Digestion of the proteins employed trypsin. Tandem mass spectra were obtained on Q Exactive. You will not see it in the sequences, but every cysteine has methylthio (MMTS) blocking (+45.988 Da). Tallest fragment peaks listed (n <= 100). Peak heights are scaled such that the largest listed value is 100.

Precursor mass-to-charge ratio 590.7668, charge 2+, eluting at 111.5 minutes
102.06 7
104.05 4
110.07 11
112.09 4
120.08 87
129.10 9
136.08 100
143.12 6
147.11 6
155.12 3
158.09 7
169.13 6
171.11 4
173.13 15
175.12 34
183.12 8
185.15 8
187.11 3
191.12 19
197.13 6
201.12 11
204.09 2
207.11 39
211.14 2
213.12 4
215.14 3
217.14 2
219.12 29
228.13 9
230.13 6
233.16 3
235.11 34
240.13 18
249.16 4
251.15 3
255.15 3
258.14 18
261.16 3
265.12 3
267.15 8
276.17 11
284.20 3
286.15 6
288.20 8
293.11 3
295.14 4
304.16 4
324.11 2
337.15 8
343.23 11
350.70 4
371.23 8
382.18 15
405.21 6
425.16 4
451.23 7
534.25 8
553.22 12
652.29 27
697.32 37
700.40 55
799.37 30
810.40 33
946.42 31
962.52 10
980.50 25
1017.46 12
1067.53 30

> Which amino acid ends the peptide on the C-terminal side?
It is arginine (R).

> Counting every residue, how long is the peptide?
9 residues in total.

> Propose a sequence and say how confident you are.
YAFFVQTCR (near certain)

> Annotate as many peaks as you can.
* 112.09 = imm(R-17)
* 120.08 = imm(F)
* 136.08 = imm(Y)
* 158.09 = y1-17
* 175.12 = y1
* 207.11 = a2
* 228.13 = internal-VQ
* 267.15 = internal-FF-28
* 295.14 = internal-FF
* 324.11 = y2
* 382.18 = b3
* 425.16 = y3
* 553.22 = y4
* 652.29 = y5
* 799.37 = y6
* 946.42 = y7
* 1017.46 = y8

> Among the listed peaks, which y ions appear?
y1, y2, y3, y4, y5, y6, y7 and y8.

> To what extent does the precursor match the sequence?
That is an error of -1.2 ppm, since the calculated m/z is 590.7675.